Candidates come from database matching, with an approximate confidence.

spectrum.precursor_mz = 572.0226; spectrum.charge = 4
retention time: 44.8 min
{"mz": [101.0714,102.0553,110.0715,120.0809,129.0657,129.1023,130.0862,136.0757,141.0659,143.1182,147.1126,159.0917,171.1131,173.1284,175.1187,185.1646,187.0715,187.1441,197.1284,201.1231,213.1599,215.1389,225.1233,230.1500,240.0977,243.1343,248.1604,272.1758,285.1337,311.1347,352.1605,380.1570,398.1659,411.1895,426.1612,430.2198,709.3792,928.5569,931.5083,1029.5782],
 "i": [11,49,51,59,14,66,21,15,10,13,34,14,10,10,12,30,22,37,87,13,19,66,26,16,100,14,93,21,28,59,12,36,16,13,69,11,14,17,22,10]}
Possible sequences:
- ELEGLFHTIDSDNTNHVDTK: 60%
What each peak is: 248.1604 -> y2, 215.1389 -> a2, 129.1023 -> y1-H2O, 120.0809 -> immonium F, 110.0715 -> immonium H, 102.0553 -> a1, 147.1126 -> y1, 225.1233 -> b2-H2O, 130.0862 -> y1-NH3, 230.1500 -> y2-H2O, 243.1343 -> b2, 411.1895 -> b4-H2O, 352.1605 -> internal HVD

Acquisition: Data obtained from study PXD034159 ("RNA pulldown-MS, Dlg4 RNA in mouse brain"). The sample is from Mus musculus. Sample details: material: brain lysate; extract: RNA pulldown eluate (biotin elution). The protein sample was treated with trypsin for digestion. Instrument for these spectra: Q Exactive HF.